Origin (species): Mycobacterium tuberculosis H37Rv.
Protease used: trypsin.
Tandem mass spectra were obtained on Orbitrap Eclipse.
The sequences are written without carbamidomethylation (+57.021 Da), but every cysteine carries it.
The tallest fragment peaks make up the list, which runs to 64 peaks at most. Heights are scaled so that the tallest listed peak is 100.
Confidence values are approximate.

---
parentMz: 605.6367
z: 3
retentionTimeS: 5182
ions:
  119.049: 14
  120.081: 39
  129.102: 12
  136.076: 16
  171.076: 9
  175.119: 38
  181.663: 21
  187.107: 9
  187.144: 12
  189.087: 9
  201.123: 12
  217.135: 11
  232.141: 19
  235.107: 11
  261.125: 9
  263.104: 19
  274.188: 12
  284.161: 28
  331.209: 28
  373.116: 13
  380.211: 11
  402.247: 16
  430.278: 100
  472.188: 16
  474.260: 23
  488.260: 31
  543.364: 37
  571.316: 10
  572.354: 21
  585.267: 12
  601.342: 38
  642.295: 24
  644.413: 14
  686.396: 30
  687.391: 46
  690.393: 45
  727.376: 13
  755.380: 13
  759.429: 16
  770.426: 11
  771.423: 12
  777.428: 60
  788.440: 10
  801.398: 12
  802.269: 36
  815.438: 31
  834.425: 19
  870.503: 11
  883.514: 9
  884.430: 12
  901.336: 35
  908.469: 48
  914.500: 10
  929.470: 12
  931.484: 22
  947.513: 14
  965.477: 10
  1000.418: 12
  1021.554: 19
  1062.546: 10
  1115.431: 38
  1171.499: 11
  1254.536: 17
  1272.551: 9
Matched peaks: y(1) +R = 175.119, y(2) +G = 232.141, y(3) +V = 331.209, y(4) +V = 430.278, y(5) +I = 543.364, y(6) +T = 644.413, y(7) +D = 759.429, y(9) +GD = 931.484, b(5) = 585.267, b(6) +G = 642.295, b(7) +L = 755.380, b(8) +E = 884.430, b(11) +GDD = 1171.499, b(12) +T = 1272.551, b(12)-H2O = 1254.536, int. PCD = 373.116, int. PCDV = 472.188
Proposed sequence: LPCDVGLEGDDTIVVGR [confident]
Theoretical neutral mass: 1813.8880 Da
Error: +0.1 ppm
Share of listed intensity explained: 30%
Source protein: Glyceraldehyde-3-phosphate dehydrogenase (gap, P9WN83)
Protein positions: 59-75
Protein's organism: Mycobacterium tuberculosis
Order not fixed by the main ion series: L1-V5, G9-D10